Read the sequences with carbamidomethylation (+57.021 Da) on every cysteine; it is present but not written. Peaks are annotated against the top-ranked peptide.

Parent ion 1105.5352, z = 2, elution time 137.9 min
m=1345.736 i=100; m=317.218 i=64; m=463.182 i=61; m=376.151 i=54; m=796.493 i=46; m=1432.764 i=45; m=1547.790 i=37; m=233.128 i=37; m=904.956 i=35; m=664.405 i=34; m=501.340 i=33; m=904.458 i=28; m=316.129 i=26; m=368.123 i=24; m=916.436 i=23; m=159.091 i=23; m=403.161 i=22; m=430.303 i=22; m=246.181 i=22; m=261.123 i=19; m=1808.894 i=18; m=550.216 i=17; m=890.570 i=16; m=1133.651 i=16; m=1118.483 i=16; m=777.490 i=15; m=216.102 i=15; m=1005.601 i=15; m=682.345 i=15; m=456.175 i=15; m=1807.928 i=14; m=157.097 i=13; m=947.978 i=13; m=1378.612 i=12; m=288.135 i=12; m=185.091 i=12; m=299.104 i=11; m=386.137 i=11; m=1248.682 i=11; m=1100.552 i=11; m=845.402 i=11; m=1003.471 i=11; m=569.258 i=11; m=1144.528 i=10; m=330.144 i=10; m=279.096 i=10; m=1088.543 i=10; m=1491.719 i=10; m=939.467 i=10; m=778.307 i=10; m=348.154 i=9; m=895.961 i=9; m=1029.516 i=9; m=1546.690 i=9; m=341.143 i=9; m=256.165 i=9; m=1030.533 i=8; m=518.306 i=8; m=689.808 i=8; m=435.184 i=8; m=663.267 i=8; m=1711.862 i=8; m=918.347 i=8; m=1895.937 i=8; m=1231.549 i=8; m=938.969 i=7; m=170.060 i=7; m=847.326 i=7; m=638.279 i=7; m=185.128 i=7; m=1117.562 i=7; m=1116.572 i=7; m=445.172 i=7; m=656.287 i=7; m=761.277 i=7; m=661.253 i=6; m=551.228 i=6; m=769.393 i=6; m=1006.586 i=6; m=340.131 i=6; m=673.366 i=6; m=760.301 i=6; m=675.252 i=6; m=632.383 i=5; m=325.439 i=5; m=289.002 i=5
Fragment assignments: none made
Top candidate: no confident match

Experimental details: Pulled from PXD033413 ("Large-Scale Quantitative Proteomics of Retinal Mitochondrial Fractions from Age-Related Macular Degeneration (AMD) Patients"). This sample is of Homo sapiens origin. Sample details: material: retinal pigment epithelium, organelle-enriched fraction; clinical group: early AMD (Minnesota Grading System stage 2). Proteolysis: trypsin. The experiment used Orbitrap Fusion Lumos as its mass spectrometer.